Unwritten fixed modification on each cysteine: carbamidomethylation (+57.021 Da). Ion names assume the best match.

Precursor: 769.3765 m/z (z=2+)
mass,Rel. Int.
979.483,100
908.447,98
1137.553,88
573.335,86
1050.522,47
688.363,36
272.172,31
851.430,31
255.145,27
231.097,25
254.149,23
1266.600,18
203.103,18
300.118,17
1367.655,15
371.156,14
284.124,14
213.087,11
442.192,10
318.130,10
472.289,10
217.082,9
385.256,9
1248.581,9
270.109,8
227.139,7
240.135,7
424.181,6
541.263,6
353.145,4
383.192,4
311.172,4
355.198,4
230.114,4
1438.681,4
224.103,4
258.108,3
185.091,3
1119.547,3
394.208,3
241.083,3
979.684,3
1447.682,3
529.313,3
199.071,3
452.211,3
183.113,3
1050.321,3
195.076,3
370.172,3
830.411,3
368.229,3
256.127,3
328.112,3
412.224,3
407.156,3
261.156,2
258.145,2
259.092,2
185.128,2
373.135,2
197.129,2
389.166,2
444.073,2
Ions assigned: 199.071 is internal ES-H2O, 203.103 is internal TE-CO, 213.087 is internal TE-H2O, 217.082 is internal ES, 230.114 is internal SAA, 231.097 is internal TE, 254.149 is b3-H2O, 255.145 is y2-NH3, 272.172 is y2, 300.118 is internal TES-H2O, 318.130 is internal TES, 368.229 is y3-NH3, 383.192 is b4-H2O, 385.256 is y3, 389.166 is internal ATES, 407.156 is internal AGYD, 472.289 is y4, 541.263 is b6-H2O, 573.335 is y5, 688.363 is y6, 851.430 is y7, 908.447 is y8, 979.483 is y9, 1050.522 is y10, 1119.547 is y11-H2O, 1137.553 is y11, 1248.581 is b13-H2O, 1367.655 is y13, 1438.681 is y14
Match: VATESAAGYDTSLPR
Assignment confidence: 99%
Next best: none close
Matched intensity: 82% | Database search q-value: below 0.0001 | Protein: Cilia- and flagella-associated protein 206 (LMXM_17_0150, E9AQZ0) | Organism: Leishmania mexicana | Order not fixed by the main ion series: T3-E4, P14-R15

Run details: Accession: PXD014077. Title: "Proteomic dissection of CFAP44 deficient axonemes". The specimen is from Leishmania mexicana MHOM/GT/2001/U1103. The study asks how loss of the axonemal protein CFAP44 changes the protein composition of the Leishmania mexicana flagellar axoneme. Flagellar skeletons were purified from CFAP44 knockout promastigotes and the parental Cas9 T7 line and compared by label-free quantitative proteomics. Conditions of this sample: strain: MHOM/GT/2001/U1103 Cas9 T7; material: flagellar skeletons (axonemes) of promastigotes; genotype: parental (Cas9 T7); extract: detergent- and salt-insoluble flagellar skeleton fraction. Proteolysis: trypsin. Instrument = Q Exactive; fragmentation = HCD.